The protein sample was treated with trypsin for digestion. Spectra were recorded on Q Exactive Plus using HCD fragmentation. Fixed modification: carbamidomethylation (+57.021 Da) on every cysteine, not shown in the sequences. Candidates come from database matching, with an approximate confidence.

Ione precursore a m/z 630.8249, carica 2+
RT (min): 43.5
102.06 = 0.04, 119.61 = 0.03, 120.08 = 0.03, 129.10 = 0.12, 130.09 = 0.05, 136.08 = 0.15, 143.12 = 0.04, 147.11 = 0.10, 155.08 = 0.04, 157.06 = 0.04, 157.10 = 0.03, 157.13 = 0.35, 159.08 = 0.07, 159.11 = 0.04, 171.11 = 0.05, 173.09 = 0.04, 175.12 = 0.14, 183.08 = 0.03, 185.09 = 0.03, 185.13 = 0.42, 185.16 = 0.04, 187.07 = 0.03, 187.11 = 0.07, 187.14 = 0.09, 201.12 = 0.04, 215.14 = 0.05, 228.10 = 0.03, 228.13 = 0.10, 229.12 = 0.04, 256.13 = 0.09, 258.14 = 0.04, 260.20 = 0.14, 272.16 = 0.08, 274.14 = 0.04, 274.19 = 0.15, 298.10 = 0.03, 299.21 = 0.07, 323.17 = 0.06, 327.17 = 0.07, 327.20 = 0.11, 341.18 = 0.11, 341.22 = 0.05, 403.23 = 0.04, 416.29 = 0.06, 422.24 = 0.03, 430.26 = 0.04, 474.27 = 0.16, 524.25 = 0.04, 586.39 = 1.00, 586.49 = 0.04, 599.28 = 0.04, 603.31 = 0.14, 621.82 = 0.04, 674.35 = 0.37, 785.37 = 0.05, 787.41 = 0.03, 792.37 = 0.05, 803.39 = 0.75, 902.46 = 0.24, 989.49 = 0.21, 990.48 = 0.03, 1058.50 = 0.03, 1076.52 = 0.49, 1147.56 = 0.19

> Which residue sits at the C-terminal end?
R (arginine).

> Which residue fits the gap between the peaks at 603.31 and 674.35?
The gap amounts to 71.04; the matching residue is alanine (A) at residue mass 71.04.

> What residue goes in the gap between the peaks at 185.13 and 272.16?
The separation is 87.03, consistent with serine (S) at residue mass 87.03.

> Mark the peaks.
803.39	y7
1076.52	y10
185.13	b2
674.35	y6
157.13	a2
902.46	y8
989.49	y9
1147.56	y11
474.27	y4
274.19	y2
603.31	y5
175.12	y1
341.18	b4-18
256.13	internal SSV-18
272.16	b3
159.08	internal AS
187.11	internal SV
785.37	y7-18
159.11	internal SV-28
403.23	y3
201.12	internal VE-28
274.14	internal SSV
102.06	immonium E
621.82	parent-18(2+)
229.12	internal VE

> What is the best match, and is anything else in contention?
IASSVEAEAEVR
Match confidence: 0.99